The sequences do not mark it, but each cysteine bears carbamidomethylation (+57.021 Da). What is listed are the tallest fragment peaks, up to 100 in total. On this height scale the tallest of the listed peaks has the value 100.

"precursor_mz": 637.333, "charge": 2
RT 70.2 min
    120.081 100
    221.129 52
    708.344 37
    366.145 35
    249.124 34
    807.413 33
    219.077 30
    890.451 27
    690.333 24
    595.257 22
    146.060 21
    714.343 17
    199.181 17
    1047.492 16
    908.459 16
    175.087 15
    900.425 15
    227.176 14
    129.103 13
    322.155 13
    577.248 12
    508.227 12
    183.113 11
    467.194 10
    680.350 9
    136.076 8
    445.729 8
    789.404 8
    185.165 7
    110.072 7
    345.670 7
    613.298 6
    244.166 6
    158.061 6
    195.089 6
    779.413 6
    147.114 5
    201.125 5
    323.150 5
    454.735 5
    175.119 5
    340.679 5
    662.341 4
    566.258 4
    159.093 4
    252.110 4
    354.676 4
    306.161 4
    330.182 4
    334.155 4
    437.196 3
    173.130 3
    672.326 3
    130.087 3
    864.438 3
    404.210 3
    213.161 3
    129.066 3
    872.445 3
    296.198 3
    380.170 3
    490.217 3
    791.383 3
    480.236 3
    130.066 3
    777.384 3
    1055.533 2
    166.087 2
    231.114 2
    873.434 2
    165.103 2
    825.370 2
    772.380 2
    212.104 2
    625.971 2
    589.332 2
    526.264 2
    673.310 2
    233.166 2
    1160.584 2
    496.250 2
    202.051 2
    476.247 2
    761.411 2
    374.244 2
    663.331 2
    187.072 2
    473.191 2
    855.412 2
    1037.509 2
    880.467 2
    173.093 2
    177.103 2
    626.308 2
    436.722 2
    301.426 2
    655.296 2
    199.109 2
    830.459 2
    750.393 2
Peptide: ILFWTSSTYR, almost certain, 99%
Modified residues: none
Bond coverage: 7 of 9
Protein match: Low-density lipoprotein receptor-related protein 2 (lrp2b, A0A8M9Q8X3)
Organism: Danio rerio
Neutral mass: 1272.651 Da
Order not fixed by the main ion series: S7-Y9
Peak labels: 120.08 -> imm F | 136.08 -> imm Y | 159.09 -> imm W | 175.12 -> y1 | 199.18 -> a2 | 227.18 -> b2 | 374.24 -> b3 | 526.26 -> y4 | 613.30 -> y5 | 714.34 -> y6 | 900.43 -> y7 | 1047.49 -> y8 | 1160.58 -> y9

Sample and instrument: The sample comes from Danio rerio. Conditions of this sample: material: gastrointestinal tract. Digestion was done with trypsin. The spectra come from Q Exactive HF, and fragmentation was by HCD.